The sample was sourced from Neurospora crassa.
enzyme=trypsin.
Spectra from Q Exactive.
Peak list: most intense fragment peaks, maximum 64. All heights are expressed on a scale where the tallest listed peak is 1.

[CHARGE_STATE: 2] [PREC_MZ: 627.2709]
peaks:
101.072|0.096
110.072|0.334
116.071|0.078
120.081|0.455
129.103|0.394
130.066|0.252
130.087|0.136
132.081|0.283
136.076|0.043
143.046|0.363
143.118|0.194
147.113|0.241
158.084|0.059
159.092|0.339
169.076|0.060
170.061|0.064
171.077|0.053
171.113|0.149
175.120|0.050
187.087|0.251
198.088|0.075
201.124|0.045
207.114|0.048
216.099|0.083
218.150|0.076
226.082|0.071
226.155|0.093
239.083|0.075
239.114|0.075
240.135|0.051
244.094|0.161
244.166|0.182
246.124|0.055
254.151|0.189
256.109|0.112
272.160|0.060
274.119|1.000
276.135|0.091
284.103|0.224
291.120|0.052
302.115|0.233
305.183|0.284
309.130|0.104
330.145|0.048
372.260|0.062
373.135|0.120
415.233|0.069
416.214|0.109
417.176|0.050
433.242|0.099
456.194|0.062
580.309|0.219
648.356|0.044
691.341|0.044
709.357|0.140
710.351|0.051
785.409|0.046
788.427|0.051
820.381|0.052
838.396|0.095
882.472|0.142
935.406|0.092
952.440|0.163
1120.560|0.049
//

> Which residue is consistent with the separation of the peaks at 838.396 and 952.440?
The peaks are 114.044 apart, matching asparagine (N) with residue mass 114.043.

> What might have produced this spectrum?
DWNEEFQSAK
Assignment confidence: 0.90

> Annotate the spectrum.
* 274.119 = a2
* 120.081 = imm(F)
* 129.103 = y1-H2O
* 159.092 = imm(W)
* 305.183 = y3
* 147.113 = y1
* 302.115 = b2
* 284.103 = b2-H2O
* 580.309 = y5
* 952.440 = y8
* 244.094 = internal NE
* 709.357 = y6
* 130.087 = y1-NH3
* 373.135 = internal NEE
* 416.214 = y4-NH3
* 433.242 = y4
* 101.072 = imm(Q)
* 838.396 = y7
* 935.406 = y8-NH3
* 276.135 = internal FQ
* 216.099 = internal QS
* 218.150 = y2
* 198.088 = internal QS-H2O
* 226.082 = internal NE-H2O
* 415.233 = y4-H2O
* 820.381 = y7-H2O
* 201.124 = y2-NH3
* 691.341 = y6-H2O

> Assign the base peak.
m/z: 274.119 | Ion: a2 | Description: the first 2 residues (DW), charge 1+, minus CO

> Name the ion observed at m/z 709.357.
m/z 709.357 is due to y6, that is, the last 6 residues (EFQSAK), charge 1+.

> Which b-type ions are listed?
b2.

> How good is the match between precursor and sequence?
By calculation the m/z is 627.2753, which means an error of -7.0 ppm.